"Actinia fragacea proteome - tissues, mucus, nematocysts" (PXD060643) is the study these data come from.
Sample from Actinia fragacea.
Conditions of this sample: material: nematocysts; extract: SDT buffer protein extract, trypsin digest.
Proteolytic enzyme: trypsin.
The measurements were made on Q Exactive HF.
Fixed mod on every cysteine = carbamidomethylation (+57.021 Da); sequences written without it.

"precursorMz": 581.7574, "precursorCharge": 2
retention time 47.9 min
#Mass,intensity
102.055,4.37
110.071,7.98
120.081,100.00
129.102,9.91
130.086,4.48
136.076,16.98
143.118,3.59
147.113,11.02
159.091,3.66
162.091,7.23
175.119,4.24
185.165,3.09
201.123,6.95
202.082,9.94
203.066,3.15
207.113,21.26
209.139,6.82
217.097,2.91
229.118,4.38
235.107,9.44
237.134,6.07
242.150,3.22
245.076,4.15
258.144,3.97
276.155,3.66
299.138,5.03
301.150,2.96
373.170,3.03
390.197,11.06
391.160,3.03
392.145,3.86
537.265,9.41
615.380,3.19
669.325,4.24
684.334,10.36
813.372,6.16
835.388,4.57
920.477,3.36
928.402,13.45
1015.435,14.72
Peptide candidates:
* FSDEFFNEK, 99%
Matched intensity: 70%
Protein match: Palmitoyl-protein thioesterase 1 (LOC116290473, A0A6P8HL07)
Residues: 291-299
Stretches of unproven order: none
Assigned peaks: 102.055: imm. E, 120.081: imm. F, 129.102: y1-H2O, 130.086: y1-NH3, 147.113: y1, 203.066: internal SD, 207.113: a2, 217.097: b2-H2O, 235.107: b2, 245.076: internal DE, 258.144: y2-H2O, 276.155: y2, 373.170: y3-NH3, 390.197: y3, 391.160: internal FNE, 392.145: internal DEF, 537.265: y4, 684.334: y5, 813.372: y6, 928.402: y7, 1015.435: y8